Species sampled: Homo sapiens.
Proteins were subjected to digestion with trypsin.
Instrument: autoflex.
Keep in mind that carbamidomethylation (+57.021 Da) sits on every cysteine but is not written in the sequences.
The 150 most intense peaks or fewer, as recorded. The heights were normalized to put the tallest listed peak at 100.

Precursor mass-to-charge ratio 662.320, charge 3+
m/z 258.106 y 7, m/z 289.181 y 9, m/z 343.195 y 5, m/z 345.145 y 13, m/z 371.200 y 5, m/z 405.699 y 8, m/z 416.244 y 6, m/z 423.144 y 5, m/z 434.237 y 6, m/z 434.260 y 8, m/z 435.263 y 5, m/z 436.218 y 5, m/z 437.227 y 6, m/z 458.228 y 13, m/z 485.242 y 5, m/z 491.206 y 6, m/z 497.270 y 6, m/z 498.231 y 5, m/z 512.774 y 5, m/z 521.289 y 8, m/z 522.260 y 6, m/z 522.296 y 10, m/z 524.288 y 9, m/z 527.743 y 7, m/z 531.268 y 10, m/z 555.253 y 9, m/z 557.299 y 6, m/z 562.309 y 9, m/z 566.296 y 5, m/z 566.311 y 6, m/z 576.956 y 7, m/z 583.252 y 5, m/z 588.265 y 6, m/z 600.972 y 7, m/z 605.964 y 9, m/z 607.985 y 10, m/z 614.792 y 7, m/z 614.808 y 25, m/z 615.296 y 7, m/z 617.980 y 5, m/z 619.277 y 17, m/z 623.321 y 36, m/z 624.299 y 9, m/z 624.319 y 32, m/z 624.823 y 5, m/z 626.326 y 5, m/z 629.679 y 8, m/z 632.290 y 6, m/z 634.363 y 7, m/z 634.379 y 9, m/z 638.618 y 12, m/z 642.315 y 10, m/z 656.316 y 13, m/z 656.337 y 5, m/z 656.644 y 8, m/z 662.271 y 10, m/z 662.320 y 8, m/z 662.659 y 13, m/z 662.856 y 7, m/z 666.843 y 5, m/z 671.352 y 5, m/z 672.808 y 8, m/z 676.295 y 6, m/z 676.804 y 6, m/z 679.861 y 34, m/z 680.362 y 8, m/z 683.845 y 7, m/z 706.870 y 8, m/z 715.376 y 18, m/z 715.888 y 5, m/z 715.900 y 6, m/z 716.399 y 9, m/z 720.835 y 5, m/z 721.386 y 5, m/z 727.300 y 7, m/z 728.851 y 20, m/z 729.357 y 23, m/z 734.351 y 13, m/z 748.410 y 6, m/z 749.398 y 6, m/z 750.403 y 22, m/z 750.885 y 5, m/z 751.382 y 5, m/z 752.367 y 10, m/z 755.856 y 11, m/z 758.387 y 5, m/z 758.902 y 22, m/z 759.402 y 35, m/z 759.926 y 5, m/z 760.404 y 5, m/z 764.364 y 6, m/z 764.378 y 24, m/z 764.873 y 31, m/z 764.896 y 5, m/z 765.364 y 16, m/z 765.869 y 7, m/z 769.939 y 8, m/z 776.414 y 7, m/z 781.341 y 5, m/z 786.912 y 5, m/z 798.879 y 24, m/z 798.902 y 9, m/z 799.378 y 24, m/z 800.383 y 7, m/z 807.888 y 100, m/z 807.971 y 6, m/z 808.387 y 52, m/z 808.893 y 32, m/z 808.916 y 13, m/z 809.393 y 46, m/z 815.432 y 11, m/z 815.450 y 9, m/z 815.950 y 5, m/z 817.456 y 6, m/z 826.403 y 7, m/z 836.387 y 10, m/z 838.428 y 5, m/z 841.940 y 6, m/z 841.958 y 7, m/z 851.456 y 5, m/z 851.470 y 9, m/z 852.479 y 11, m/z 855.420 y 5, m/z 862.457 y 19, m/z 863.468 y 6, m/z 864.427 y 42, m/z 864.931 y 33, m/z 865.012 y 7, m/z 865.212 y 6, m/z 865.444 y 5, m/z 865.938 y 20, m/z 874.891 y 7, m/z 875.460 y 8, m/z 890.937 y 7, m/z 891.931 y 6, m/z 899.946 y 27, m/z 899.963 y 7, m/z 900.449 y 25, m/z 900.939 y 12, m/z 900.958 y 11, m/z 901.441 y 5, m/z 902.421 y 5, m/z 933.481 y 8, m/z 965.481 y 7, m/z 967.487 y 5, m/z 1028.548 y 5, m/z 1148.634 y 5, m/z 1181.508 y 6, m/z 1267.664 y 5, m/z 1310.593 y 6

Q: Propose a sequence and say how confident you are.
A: GEALSALDS[Phospho]KANNLSSLSK
ID confidence: firm

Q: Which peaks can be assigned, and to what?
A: y15++ (807.888), y15++ iso1 (808.387), y15++ iso3 (809.393), y16++ (864.427), y12-H3PO4++ (623.321), y15-H3PO4++ iso1 (759.402), y13-H3PO4++ (679.861), y16++ iso1 (864.931), y15++ iso2 (808.893), y14++ iso1 (764.873), y17++ (899.946), y17++ iso1 (900.449), y11++ (614.808), y14++ (764.378), y15-H2O++ (798.879), y15-H2O++ iso1 (799.378), y13++ iso1 (729.357), y15-H3PO4++ (758.902), y13++ (728.851), y8 (862.457), y14-H3PO4++ (715.376), b12++ (619.277), prec-H2O+++ (656.316), prec+++ iso1 (662.659), b5 (458.228), y14-NH3++ (755.856), y17++ iso2 (900.958), y10-H2O++ (522.296), y6 (634.379), y16-H3PO4++ (815.450), prec-H2O+++ iso1 (656.644), y13-H3PO4++ iso1 (680.362), prec+++ (662.320), y4 (434.260), y9 (933.481), y5 (521.289), b3 (258.106), b9-H3PO4 (826.403), b14-H3PO4++ (683.845), y17-H2O++ (890.937), b13++ (676.295), y8 iso1 (863.468), y7 (748.410), y4-H2O (416.244), y16-H3PO4++ iso1 (815.950), ALSA internal (343.195), y16-H2O++ (855.420), y4 iso1 (435.263)

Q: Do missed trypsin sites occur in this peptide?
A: 1, located after K10.

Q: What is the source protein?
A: Vesicle-trafficking protein SEC22b (SEC22B, O75396), residues 160 to 178.

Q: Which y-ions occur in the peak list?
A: y4, y5, y6, y7, y8, y9, y11, y13, y14, y15, y16 and y17.